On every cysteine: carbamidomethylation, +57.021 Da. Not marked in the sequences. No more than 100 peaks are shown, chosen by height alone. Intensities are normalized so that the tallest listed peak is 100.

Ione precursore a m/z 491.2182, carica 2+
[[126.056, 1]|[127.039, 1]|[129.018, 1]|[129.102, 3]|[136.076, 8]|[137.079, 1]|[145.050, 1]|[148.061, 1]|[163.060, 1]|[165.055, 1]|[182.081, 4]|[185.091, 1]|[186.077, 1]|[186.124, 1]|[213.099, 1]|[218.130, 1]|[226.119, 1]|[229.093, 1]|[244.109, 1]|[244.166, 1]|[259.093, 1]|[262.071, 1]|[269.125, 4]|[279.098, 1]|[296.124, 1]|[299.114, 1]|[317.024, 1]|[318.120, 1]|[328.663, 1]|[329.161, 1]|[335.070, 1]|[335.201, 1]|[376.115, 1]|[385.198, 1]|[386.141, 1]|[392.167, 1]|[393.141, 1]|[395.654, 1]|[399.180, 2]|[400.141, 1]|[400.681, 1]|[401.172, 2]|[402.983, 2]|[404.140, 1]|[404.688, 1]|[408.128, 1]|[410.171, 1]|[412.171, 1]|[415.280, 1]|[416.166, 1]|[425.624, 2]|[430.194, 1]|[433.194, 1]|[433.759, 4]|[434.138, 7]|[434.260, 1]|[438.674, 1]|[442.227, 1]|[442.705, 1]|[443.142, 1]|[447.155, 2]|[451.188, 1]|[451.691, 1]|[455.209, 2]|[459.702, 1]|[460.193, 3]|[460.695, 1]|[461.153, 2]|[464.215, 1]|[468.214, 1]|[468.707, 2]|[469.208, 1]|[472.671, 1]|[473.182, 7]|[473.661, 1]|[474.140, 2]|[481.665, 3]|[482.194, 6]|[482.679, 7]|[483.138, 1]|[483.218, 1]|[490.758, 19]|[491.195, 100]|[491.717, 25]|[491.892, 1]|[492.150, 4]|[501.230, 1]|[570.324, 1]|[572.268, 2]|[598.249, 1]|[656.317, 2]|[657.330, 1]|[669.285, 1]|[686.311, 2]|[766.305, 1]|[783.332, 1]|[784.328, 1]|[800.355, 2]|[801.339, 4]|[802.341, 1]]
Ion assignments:
ion	m/z
y1	182.08
y2	296.12
y3	410.17
b2	186.12
b4	430.19
b5	501.23
b6	572.27
b7	686.31
b8	800.36
b8++	400.68
y2-NH3	279.10
y3-NH3	393.14
b5-H2O	483.22
b7-NH3	669.29
b8-NH3	783.33
b8-NH3++	392.17
Imm-Y	136.08
Imm-Y isotope	137.08
Peptide: GKEDAANNY
Estimated probability: 0.99
Modifications: none | Formula: C40H60N12O17 | Precursor error: +1.9 ppm | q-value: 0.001 | Neutral mass: 980.422 Da | Order taken from the database: G1-K2, E3-D4

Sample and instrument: The sample analysed here came from Homo sapiens. Experimental condition: strain: A375; material: melanoma cells; genotype: wild type; extract: MHC class I immunopeptides (mild acid elution); method: Orbitrap Astral, data dependent acquisition. Digestion protocol: none (no protease). These are HCD spectra.